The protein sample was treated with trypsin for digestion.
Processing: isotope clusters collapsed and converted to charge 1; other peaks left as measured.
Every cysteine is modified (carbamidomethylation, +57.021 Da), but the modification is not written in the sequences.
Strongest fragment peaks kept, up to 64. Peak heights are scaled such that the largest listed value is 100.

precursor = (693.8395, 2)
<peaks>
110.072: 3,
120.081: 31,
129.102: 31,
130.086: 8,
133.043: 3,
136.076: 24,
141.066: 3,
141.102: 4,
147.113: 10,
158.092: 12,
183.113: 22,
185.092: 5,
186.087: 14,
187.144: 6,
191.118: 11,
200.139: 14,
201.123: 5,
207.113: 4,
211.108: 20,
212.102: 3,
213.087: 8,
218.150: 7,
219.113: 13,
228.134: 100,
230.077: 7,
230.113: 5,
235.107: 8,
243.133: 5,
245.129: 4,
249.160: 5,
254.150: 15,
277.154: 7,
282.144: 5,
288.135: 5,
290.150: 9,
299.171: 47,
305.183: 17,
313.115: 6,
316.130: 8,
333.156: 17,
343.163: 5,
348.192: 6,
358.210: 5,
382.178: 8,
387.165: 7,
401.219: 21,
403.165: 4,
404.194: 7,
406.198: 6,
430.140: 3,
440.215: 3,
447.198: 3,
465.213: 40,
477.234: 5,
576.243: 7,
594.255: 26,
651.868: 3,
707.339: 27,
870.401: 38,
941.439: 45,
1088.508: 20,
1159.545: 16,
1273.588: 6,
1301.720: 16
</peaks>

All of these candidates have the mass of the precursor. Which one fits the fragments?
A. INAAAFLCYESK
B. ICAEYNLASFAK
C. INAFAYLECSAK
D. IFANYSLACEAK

C fits best. Totals of matched b and y ions: 6 for A, 3 for B, 13 for C and 4 for D.

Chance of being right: 0.99
Marked peaks: 147.11: y(1); 218.15: y(2); 305.18: y(3); 465.21: y(4); 594.26: y(5); 707.34: y(6); 870.40: y(7); 941.44: y(8); 1088.51: y(9); 1159.55: y(10); 1273.59: y(11); 228.13: b(2); 299.17: b(3); 129.10: y(1)-H2O; 130.09: y(1)-NH3; 201.12: y(2)-NH3; 447.20: y(4)-H2O; 576.24: y(5)-H2O; 211.11: b(2)-NH3; 282.14: b(3)-NH3; 200.14: a(2); 158.09: internal NA-CO; 186.09: internal NA; 191.12: internal AF-CO; 207.11: internal AY-CO; 219.11: internal AF; 235.11: internal AY; 243.13: internal LE; 249.16: internal YL-CO; 277.15: internal YL; 290.15: internal AFA; 333.16: internal NAF; 348.19: internal AYL; 382.18: internal FAY; 403.17: internal LEC; 404.19: internal NAFA; 406.20: internal YLE; 477.23: internal AYLE; 120.08: immonium F; 133.04: immonium C(cam); 136.08: immonium Y